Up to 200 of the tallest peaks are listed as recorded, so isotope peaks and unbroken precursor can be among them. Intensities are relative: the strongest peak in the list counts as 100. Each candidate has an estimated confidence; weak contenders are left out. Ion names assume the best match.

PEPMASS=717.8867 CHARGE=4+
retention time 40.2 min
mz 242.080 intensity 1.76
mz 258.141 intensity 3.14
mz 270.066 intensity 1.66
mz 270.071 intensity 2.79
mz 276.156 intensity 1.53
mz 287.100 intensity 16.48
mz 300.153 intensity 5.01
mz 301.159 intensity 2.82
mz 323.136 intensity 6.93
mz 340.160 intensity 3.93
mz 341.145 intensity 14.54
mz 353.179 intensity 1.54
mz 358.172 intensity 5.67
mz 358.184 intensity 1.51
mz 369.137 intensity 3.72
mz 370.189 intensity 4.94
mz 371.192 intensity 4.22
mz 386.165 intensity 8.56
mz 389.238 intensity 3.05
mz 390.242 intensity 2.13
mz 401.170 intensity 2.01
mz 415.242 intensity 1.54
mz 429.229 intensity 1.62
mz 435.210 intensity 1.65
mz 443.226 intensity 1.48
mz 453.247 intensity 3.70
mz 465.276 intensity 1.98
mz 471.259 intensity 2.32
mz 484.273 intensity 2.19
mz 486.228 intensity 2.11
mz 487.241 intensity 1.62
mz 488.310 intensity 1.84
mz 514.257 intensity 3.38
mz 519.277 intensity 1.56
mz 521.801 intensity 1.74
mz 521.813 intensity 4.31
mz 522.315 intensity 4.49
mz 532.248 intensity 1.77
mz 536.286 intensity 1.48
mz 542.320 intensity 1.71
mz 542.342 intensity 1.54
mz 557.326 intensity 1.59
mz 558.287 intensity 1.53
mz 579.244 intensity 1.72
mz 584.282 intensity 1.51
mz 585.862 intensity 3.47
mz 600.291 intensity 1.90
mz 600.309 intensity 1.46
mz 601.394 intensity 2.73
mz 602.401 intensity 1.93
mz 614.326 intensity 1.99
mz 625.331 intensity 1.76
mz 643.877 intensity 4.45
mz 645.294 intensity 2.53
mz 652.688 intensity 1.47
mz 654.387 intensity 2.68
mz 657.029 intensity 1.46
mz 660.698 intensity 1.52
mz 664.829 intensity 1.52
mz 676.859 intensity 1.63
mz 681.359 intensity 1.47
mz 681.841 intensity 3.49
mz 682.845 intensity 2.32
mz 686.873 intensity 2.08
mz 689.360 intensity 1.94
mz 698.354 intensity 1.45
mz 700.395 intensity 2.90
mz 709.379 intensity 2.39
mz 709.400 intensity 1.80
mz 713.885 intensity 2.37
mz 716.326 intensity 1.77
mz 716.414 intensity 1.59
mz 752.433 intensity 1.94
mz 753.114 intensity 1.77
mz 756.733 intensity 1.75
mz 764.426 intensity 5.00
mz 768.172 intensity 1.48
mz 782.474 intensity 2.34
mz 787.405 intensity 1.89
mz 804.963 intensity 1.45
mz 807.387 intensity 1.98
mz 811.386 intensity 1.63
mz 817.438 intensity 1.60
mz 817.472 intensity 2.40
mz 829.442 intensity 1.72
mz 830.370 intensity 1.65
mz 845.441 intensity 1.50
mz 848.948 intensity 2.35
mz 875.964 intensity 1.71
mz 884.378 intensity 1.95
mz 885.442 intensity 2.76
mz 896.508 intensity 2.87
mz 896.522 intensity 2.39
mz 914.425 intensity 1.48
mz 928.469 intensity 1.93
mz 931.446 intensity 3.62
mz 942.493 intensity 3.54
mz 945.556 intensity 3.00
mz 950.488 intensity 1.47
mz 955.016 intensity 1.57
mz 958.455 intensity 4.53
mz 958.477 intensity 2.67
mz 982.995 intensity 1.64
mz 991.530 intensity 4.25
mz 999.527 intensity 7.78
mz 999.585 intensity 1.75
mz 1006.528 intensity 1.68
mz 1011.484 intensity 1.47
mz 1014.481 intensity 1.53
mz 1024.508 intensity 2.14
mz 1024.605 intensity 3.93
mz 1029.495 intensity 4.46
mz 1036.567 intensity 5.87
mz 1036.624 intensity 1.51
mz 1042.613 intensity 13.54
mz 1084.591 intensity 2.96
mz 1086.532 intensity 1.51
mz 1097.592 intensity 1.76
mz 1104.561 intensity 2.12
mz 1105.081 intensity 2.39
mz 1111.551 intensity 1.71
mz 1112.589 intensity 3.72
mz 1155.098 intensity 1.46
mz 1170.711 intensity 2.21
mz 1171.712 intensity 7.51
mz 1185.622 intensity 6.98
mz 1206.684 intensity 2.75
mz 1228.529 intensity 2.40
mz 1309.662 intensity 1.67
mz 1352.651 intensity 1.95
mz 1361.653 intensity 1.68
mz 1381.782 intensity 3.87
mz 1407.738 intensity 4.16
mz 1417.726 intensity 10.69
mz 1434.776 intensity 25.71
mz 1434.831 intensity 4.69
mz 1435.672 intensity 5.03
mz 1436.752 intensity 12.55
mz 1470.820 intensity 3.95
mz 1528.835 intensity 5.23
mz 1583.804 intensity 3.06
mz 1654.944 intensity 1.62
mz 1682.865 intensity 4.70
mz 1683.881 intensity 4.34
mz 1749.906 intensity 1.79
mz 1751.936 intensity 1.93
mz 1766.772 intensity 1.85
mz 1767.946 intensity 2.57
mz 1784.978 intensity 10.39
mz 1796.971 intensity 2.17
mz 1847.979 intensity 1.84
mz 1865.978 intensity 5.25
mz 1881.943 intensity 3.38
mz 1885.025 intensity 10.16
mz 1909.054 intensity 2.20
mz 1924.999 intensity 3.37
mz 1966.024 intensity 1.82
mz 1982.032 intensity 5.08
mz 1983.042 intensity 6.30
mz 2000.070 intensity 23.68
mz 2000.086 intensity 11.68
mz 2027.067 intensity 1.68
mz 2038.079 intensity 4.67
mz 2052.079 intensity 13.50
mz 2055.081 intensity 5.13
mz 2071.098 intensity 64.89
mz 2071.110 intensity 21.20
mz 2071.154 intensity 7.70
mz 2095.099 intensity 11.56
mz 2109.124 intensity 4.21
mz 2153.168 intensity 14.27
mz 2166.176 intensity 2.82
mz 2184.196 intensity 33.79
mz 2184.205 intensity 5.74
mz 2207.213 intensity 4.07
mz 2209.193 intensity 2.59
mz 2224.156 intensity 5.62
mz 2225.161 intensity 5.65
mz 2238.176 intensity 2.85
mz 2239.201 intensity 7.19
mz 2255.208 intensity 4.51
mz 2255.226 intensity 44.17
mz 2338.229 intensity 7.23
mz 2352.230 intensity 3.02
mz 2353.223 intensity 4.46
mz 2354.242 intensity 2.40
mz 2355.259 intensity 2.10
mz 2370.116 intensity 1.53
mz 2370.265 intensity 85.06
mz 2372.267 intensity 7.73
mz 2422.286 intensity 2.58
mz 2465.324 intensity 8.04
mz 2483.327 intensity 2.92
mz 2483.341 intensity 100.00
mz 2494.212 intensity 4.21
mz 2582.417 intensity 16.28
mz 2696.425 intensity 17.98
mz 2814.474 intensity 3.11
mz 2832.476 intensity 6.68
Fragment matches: 276.156 = y2 +EK, 389.238 = y3 +L, 488.310 = y4 +V, 601.394 = y5 +I, 817.472 = y7 +TD, 945.556 = y8 +K, 1042.613 = y9 +P, 521.813 = y9^2, 1170.711 = y10 +K, 585.862 = y10^2, 700.395 = y12^2 +ND, 1470.820 = y13 +A, 764.426 = y14^2 +G, 1784.978 = y16 +EK, 2000.070 = y18 +NT, 2071.098 = y19 +A, 2184.196 = y20 +I, 2255.226 = y21 +A, 2370.265 = y22 +D, 1185.622 = y22^2, 2483.341 = y23 +I, 2582.417 = y24 +V, 287.100 = b3 +GND, 386.165 = b4 +V, 258.141 = y2-18, 1024.605 = y9-18, 1381.782 = y12-18, 1767.946 = y16-17, 991.530 = y18-18^2, 2166.176 = y20-18, 2238.176 = y21-17, 2352.230 = y22-18, 2465.324 = y23-18, 270.071 = b3-17, 369.137 = b4-17, 358.172 = a4, 371.192 = int(DAIA), 654.387 = int(PKTDIV), 522.315 = y9^2+i, 602.401 = y5+i, 2353.223 = y22-18+i, 2354.242 = y22-18+2i, 2355.259 = y22-18+3i
Call: GNDVIDAIANTEKGANDKPKTDIVLEK
Reliability: very strong
PTMs: none
Calculated monoisotopic mass: 2867.4876 Da
Precursor error: +10.5 ppm
Order not fixed by the main ion series: G1-D3, N10-T11, E12-K13, N16-D17, T21-D22, E26-K27

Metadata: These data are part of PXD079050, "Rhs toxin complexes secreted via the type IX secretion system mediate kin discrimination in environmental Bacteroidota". Sample from Chryseobacterium nematophagum. Recorded for this sample: material: culture supernatant (secreted proteins); time: overnight culture; extract: TCA precipitation. The proteins were cleaved with trypsin. Data were collected on timsTOF HT.